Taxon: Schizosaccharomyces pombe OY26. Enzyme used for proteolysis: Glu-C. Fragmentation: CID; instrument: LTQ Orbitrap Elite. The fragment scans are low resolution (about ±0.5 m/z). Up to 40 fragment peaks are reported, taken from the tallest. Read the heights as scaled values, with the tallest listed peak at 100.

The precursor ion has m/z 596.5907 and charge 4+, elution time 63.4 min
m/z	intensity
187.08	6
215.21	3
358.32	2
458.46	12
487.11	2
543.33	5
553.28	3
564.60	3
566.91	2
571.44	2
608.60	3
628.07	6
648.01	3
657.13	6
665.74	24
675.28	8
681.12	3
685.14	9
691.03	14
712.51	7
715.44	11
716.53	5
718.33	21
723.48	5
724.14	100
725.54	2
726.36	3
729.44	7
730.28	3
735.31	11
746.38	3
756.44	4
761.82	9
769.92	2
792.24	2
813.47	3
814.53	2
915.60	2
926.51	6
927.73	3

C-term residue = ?
Glutamate, written E.

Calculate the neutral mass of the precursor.
The value is 2382.334 Da, the product of (m/z − 1.00728) and 4.

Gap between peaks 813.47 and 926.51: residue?
Difference 113.04, in line with leucine or isoleucine (L/I) (residue mass 113.08).

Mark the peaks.
715.44: y6
358.32: y6^2+
915.60: y8 +SL
458.46: y8^2+
608.60: y11^2+ +AND
665.74: y12^2+ +N
729.44: y13^2+ +K
691.03: y19^3+
724.14: y20^3+ +V
761.82: y21^3+ +L
215.21: b2 +TL
756.44: b7
813.47: b8 +G
926.51: b9 +L
735.31: b14^2+
187.08: a2
716.53: y6 13C

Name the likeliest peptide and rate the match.
* TLVNRTAGLKNANDSLKGRILE [secure]

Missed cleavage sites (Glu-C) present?
Zero.

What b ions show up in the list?
b2, b7, b8, b9 and b14.

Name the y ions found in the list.
y6, y8, y11, y12, y13, y19, y20 and y21.

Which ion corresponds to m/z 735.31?
It is b14^2+ at m/z 735.31: the first 14 residues (TLVNRTAGLKNAND), charge 2+.